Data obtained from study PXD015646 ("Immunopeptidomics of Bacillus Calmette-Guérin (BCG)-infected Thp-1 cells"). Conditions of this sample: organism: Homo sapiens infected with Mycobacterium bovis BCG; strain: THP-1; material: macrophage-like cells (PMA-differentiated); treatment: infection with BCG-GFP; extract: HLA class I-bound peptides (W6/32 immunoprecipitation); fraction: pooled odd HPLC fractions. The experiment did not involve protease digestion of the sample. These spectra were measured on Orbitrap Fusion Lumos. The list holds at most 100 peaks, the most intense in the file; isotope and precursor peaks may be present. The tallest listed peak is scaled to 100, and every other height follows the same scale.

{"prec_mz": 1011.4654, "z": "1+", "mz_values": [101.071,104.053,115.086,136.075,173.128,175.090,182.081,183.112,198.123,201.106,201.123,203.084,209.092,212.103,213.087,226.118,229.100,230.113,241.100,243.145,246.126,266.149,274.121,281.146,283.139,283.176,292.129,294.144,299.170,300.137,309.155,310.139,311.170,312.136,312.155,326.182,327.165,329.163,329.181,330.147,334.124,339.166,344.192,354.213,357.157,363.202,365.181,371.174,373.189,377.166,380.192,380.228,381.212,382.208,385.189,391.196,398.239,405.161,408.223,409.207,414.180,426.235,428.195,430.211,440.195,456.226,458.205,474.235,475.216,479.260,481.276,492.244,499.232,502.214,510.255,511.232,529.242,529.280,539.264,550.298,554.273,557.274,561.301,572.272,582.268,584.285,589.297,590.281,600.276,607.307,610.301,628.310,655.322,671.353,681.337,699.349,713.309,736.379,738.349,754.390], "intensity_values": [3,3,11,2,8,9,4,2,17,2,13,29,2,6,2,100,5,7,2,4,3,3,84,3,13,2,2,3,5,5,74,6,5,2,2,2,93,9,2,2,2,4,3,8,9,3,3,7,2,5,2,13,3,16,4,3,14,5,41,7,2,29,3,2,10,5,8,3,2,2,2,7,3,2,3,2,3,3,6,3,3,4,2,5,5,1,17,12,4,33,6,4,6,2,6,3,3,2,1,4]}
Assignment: MAAMPQTVY
Match confidence: 0.98
Modifications: none
Formula: C44H70N10O13S2
Monoisotopic mass: 1010.4565 Da
Mass error: +1.6 ppm
Intensity explained: 50%
Bond coverage: 6 of 8
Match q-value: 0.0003
Protein: Stromal membrane-associated protein 2 (SMAP2, Q8WU79)
Residues: 366-374
Order taken from the database: M1-A2, Q6-T7
Ions assigned:
ion	m/z
PQT internal	327.165
b_3	274.121
PQT-18 internal	309.155
y_5	607.307
PQTV internal	426.235
b_2	203.084
y_5-18	589.297
y_5-17	590.281
a_2	175.090
MPQ internal	357.157
MPQT internal	458.205
y_4-18	492.244
AAMP internal	371.174
b_4	405.161
AMP internal	300.137
QTV-18 internal	311.170
a_4	377.166
y_1	182.081
immonium M	104.053
y_4	510.255
a_3	246.126
AMPQ internal	428.195
y_2	281.146
b_7-18	713.309
immonium Q	101.071
QTV internal	329.181
immonium Y	136.075
b_5	502.214
y_6	738.349